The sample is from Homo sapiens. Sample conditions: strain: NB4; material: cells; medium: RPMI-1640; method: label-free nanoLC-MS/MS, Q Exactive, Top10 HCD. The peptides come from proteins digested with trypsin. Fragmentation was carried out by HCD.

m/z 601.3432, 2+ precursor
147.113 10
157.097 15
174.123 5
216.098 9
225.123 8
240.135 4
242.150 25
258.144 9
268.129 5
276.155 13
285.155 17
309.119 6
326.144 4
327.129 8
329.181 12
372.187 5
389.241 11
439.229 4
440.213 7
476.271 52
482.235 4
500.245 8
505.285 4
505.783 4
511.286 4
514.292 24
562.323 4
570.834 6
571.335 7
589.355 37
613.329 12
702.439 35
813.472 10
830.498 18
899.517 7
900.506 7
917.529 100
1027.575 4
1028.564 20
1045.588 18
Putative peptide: [Carbamyl]-LQSQLLSLEK
Conf.: low, 50%
Other candidates: [Carbamyl]-LQSQLLSIEK, low, 50%
Precursor neutral mass: 1200.672 Da
Explained peaks, assuming the first:
m/z 147.113: y1
m/z 157.097: b1
m/z 216.098: int QS
m/z 242.150: int QL
m/z 258.144: y2-H2O
m/z 268.129: b2-NH3
m/z 276.155: y2
m/z 285.155: b2
m/z 329.181: int SQL
m/z 372.187: b3
m/z 389.241: y3
m/z 476.271: y4
m/z 482.235: b4-H2O
m/z 500.245: b4
m/z 514.292: y9-H2O^2
m/z 589.355: y5
m/z 613.329: b5
m/z 702.439: y6
m/z 813.472: y7-NH3
m/z 830.498: y7
m/z 899.517: y8-H2O
m/z 900.506: y8-NH3
m/z 917.529: y8
m/z 1027.575: y9-H2O
m/z 1028.564: y9-NH3
m/z 1045.588: y9